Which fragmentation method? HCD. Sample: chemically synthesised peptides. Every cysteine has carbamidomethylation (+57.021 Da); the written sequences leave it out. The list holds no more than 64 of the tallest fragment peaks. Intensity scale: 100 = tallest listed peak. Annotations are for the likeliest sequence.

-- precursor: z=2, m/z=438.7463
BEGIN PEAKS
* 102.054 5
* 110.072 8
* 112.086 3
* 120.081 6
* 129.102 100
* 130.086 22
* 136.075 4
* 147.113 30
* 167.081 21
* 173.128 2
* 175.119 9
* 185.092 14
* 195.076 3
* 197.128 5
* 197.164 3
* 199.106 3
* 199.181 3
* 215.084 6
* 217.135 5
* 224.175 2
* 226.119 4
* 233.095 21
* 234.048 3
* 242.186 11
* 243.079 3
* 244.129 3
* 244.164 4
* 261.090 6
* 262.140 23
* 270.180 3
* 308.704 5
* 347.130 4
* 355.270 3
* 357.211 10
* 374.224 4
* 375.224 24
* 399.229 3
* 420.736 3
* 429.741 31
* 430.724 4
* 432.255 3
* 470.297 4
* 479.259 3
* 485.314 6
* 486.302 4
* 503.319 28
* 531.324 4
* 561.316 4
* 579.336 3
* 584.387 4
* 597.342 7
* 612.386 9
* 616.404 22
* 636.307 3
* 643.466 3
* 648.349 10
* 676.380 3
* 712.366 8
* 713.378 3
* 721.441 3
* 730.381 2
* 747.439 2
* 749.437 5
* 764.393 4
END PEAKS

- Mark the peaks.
  - y1 +K, 147.113
- y2 +D, 262.140
- y3 +I, 375.224
- y4 +K, 503.319
- y5 +I, 616.404
- y5(2+), 308.704
- y6 +M, 747.439
- y6(2+), 374.224
- b2 +EM, 261.090
- b6, 730.381
- y1-H2O, 129.102
- y1-NH3, 130.086
- y2-H2O, 244.129
- y3-H2O, 357.211
- y4-H2O, 485.314
- b2-H2O, 243.079
- b5-H2O, 597.342
- b6-H2O, 712.366
- a1, 102.054
- a2, 233.095
- precursor-H2O(2+), 429.741
- int(IK), 242.186
- int(IKI), 355.270
- int(IKID), 470.297

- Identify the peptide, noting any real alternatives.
  EMIKIDK [almost certain, 99%]

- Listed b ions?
  b2 and b6.

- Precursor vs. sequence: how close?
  -0.7 ppm, based on a calculated m/z of 438.7466.

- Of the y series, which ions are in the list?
  y1, y2, y3, y4, y5 and y6.